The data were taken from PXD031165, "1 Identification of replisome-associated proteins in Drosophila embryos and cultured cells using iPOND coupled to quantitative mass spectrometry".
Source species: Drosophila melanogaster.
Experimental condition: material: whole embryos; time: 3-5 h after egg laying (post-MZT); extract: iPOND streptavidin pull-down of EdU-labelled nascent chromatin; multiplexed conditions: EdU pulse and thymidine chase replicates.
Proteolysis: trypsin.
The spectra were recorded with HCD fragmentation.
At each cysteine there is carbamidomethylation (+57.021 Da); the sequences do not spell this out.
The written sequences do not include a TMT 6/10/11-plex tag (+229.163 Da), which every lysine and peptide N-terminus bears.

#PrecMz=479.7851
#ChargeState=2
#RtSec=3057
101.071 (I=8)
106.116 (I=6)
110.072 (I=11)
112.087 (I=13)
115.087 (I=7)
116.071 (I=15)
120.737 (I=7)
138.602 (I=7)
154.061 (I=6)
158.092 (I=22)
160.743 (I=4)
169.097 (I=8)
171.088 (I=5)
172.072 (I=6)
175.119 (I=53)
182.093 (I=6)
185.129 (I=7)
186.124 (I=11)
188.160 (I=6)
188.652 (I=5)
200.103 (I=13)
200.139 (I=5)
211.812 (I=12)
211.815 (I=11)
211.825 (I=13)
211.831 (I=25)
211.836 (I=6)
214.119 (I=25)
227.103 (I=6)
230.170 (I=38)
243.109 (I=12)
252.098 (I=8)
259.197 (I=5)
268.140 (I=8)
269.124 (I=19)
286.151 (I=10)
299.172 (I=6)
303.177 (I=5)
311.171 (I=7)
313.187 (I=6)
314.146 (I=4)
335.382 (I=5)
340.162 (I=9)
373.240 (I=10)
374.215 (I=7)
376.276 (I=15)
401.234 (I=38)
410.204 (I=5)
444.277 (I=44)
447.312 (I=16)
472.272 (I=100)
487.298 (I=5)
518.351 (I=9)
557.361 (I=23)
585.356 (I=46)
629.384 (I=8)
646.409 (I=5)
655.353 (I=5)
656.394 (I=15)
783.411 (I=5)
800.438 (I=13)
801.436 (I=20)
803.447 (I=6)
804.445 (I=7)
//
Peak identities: b3+ 472.272 | y1+ 175.119 | b4+ 585.356 | a3+ 444.277 | whole tag 230.170 | b2+ 401.234 | a4+ 557.361 | y1-NH3+ 158.092 | b5+ 656.394 | Imm-R-NH3 112.087 | internal AQ 200.103 | y2-NH3+ 286.151 | a2+ 373.240 | Imm-Q 101.071 | internal AL 185.129 | y3+ 374.215 | internal LAQ 313.187 | internal NAL 299.172 | y6-NH3+ 655.353 | y4+ 487.298 | y2+ 303.177 | a1+ 259.197
Proposed sequence: GNALAQR
Probability: 99%
Chemical formula: C37[13C]4H72N13[15N]O12
Share of listed intensity explained: 55%
Bond coverage: 5 of 6
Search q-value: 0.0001
Residues the ladder does not order: G1-N2